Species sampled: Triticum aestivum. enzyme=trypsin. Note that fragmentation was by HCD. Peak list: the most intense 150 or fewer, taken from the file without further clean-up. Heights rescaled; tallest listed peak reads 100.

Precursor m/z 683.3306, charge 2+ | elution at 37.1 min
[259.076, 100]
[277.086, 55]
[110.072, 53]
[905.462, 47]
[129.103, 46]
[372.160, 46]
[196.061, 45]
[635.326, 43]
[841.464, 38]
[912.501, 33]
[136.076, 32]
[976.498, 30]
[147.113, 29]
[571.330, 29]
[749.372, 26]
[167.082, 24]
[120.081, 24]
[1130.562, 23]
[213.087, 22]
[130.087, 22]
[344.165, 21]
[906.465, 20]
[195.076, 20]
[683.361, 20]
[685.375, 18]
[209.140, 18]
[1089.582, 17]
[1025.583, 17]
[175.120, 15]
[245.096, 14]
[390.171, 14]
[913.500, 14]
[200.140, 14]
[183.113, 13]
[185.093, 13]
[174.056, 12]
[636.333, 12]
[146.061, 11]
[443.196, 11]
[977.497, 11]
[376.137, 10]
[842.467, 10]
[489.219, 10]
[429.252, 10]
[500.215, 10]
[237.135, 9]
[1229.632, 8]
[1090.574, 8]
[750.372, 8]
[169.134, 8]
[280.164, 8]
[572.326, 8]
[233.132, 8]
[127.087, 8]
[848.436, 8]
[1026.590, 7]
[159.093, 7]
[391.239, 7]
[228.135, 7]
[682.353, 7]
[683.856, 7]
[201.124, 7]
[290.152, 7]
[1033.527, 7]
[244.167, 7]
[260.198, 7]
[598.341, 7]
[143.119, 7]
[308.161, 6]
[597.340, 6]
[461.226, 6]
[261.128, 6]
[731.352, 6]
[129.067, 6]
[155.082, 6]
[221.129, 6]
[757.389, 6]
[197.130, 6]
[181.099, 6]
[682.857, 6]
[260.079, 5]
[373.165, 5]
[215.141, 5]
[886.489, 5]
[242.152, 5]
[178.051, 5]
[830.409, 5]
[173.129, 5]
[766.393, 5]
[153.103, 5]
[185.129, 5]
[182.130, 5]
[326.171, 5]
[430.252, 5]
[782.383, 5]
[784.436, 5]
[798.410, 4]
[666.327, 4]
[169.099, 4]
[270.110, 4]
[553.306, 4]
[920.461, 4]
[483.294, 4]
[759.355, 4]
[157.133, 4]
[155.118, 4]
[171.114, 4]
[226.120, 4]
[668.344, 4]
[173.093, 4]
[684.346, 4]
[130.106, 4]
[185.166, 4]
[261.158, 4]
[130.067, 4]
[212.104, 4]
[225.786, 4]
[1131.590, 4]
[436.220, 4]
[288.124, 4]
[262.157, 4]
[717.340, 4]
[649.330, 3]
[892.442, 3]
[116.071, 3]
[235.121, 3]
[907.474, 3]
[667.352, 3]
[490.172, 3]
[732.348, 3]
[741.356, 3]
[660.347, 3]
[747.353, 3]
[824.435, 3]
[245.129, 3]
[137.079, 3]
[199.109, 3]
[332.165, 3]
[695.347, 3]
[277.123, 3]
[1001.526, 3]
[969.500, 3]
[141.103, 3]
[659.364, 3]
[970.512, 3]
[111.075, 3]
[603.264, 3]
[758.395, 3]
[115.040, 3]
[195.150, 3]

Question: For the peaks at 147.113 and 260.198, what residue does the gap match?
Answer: A residue mass of 113.084, that of leucine or isoleucine (L/I), matches the observed gap of 113.085.

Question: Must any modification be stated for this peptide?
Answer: Yes. The peptide carries the following: oxidation on M2 and oxidation on M9.

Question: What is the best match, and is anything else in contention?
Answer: EM[Oxidation]LAGVNPM[Oxidation]MIK (highly likely, 95%)

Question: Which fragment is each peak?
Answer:
  129.103 y1-H2O
  130.087 y1-NH3
  130.106 y1-H2O isotope
  147.113 y1
  213.087 b2-CH4SO
  228.135 int. AGV
  242.152 int. LAG
  259.076 b2-H2O
  260.079 b2-H2O isotope
  260.198 y2
  277.086 b2
  326.171 b3-CH4SO
  332.165 int. M[Oxidation]LA
  372.160 b3-H2O
  373.165 b3-H2O isotope
  376.137 int. PM[Oxidation]M
  390.171 b3
  391.239 y3
  443.196 b4-H2O
  489.219 int. PM[Oxidation]MI
  500.215 b5-H2O
  571.330 y5-CH4SO
  635.326 y5
  636.333 y5 isotope
  685.375 y6-CH4SO
  749.372 y6
  750.372 y6 isotope
  784.436 y7-CH4SO
  841.464 y8-CH4SO
  842.467 y8-CH4SO isotope
  848.436 y7
  905.462 y8
  906.465 y8 isotope
  907.474 y8 2nd isotope
  912.501 y9-CH4SO
  913.500 y9-CH4SO isotope
  976.498 y9
  977.497 y9 isotope
  1025.583 y10-CH4SO
  1026.590 y10-CH4SO isotope
  1089.582 y10

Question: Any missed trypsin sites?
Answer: The peptide contains none.

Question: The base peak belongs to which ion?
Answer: mz=259.076; ion=b2-H2O; description=the first 2 residues (EM), charge 1+ after loss of water

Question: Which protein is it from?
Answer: Lipoxygenase (Lox2, C6K7G3), residues 367 to 378 (not unique: other genes encoding it, 3).

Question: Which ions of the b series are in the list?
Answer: b2 and b3.